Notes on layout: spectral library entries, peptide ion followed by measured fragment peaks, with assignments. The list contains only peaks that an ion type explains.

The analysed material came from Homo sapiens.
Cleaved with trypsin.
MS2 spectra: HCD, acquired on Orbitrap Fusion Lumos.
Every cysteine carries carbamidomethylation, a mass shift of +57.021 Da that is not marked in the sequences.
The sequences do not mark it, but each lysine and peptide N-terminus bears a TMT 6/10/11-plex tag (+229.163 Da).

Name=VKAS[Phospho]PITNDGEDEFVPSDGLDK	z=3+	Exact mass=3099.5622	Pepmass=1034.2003
Peak m/z,abundance,annotation
120.081,0.108,immonium F
211.144,0.020,internal PI
216.098,0.019,internal TN
227.066,0.020,internal ED-H2O
230.170,1.000,whole tag
245.077,0.060,internal ED
282.109,0.027,internal PSD-H2O
284.088,0.023,internal DGE-H2O
300.119,0.026,internal PSD
301.244,0.088,a1
302.098,0.032,internal DGE
329.239,0.095,b1
343.752,0.028,b2²⁺
357.141,0.026,internal PSDG
376.276,0.327,y1
379.270,0.027,b3²⁺
413.781,0.082,b4-H3PO4²⁺
429.302,0.030,internal KA
462.308,0.058,b5-H3PO4²⁺
491.303,0.090,y2
518.850,0.045,b6-H3PO4²⁺
569.374,0.023,b7-H3PO4²⁺
658.502,0.052,a2
661.409,0.133,y4
683.909,0.034,b9-H3PO4²⁺
686.497,0.094,b2
729.541,0.030,a3
757.534,0.043,b3
776.437,0.048,y5
826.555,0.111,b4-H3PO4
834.455,0.028,b12-H3PO4²⁺
863.468,0.046,y6
923.609,0.035,b5-H3PO4
960.521,0.095,y7
END
Probability correct: 0.90

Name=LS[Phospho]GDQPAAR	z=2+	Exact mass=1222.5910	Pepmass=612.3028
Peak m/z,abundance,annotation
158.092,0.151,y1-NH3
169.097,0.120,internal PA
175.119,0.527,y1
229.129,0.108,y2-NH3
230.170,1.000,whole tag
240.134,0.097,internal PAA
246.156,0.057,y2
300.167,0.062,y3-NH3
315.259,0.163,a1
317.193,0.024,y3
343.254,0.141,b1
397.219,0.162,y4-NH3
412.276,0.124,b2-H3PO4
414.246,0.181,y4
469.297,0.041,b3-H3PO4
525.277,0.196,y5-NH3
542.304,0.508,y5
563.314,0.058,precursor-H3PO4²⁺
584.324,0.361,b4-H3PO4
682.301,0.032,b4
712.382,0.204,b5-H3PO4
714.353,0.041,y7
783.373,0.060,y8-H3PO4
810.359,0.053,b5
880.472,0.028,b7-H3PO4
END
Probability correct: 0.99